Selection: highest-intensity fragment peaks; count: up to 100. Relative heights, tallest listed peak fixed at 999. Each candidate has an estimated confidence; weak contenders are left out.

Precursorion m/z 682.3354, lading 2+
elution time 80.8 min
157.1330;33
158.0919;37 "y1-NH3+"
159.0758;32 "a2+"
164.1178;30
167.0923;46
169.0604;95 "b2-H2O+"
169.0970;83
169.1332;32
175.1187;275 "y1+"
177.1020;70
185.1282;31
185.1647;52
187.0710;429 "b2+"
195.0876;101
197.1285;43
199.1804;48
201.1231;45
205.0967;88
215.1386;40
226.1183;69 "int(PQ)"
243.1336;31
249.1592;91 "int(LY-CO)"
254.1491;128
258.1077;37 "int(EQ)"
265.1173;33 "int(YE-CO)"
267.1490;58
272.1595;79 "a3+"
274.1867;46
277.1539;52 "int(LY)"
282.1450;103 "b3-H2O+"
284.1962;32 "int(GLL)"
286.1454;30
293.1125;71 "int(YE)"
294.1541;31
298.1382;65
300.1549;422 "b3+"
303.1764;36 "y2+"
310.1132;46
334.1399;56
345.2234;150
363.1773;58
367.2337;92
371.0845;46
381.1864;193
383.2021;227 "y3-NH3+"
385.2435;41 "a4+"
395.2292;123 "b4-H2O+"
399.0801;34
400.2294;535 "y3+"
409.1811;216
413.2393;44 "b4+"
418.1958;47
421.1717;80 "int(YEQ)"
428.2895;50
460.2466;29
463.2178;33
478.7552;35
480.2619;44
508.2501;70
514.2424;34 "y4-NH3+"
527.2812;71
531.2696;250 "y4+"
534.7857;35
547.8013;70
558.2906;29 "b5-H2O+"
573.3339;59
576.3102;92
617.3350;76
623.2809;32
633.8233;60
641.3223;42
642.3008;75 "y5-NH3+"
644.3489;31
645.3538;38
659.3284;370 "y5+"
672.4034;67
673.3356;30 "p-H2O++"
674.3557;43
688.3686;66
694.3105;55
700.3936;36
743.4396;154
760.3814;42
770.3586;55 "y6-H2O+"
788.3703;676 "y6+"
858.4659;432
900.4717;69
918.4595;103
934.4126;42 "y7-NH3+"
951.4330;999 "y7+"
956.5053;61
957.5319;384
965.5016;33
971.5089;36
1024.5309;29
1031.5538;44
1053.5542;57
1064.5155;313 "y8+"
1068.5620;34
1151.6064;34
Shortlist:
1. EGLLYEQMPQR | firm
Monoisotopic mass: 1362.6602 Da
Cleavages seen: 9 of 10
Organism: Ruegeria pomeroyi
Observed mass: 1362.656 Da
Order not shown by the fragments: E1-G2
Likely interfering peptide: GFEIETAGSVAAGR, 2+, precursor 682.84. Ions: b2+ 205.0967, b3+ 334.1399, y7+ 617.3350, y8+ 688.3686, y10+ 918.4595

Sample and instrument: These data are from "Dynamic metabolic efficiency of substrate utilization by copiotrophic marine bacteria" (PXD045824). The study's record names Alteromonas macleodii and Ruegeria pomeroyi DSS-3. Recorded for this sample: strain: DSS-3; material: cells; medium: acetate. Proteins were cut into peptides with trypsin. Analysis was carried out on Orbitrap Fusion.